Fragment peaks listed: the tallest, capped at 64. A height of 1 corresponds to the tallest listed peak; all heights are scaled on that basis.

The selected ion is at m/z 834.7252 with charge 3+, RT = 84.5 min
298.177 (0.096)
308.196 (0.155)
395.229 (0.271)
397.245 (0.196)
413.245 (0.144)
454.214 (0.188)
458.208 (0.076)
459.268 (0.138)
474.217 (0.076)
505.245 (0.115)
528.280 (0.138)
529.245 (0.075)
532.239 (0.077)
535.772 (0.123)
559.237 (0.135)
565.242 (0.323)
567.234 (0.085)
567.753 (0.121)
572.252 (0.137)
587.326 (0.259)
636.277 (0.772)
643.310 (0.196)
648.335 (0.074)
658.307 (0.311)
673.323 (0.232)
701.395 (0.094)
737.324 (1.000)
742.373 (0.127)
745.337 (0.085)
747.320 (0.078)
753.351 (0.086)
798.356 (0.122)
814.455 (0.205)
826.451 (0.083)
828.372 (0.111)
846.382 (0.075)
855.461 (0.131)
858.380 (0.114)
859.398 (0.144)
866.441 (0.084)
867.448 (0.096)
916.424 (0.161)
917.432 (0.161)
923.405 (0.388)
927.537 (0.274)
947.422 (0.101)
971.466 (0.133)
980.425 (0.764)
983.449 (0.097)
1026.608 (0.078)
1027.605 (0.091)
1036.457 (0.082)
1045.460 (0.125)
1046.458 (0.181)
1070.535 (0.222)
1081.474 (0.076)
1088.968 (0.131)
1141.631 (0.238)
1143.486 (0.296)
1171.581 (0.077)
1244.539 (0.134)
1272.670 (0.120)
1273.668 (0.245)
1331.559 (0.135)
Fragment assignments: 737.324: y6, 636.277: y5, 980.425: y8, 923.405: y7, 565.242: y4, 658.307: int(PC[Propionamide]C[Propionamide]IV), 1143.486: y9, 395.229: b4-H2O, 673.323: y6-CH4SO, 1070.535: b9, 917.432: y8-CH4SO+i, 916.424: y8-CH4SO, 308.196: b3-H2O, 413.245: b4, 572.252: y9²⁺, 1331.559: y11, 559.237: int(PC[Propionamide]C[Propionamide]I), 1244.539: y10, 971.466: b8, 1088.968: y18²⁺, 1045.460: y17²⁺, 858.380: b7, 1036.457: y17-H2O²⁺, 1171.581: b10
First choice: [Delta:H(2)C(2)]-LVSSPC[Propionamide]C[Propionamide]IVTSTYGWTANM[Oxidation]ER 75% or something else 25%
Precursor neutral mass: 2501.154 Da

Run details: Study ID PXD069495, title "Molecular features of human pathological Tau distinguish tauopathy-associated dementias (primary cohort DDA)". The biological source of the sample is Homo sapiens. Sample conditions: material: cerebral cortex; clinical group: chronic traumatic encephalopathy; extract: sarkosyl-insoluble fraction. Protease for the digest: trypsin. Recorded on timsTOF Pro.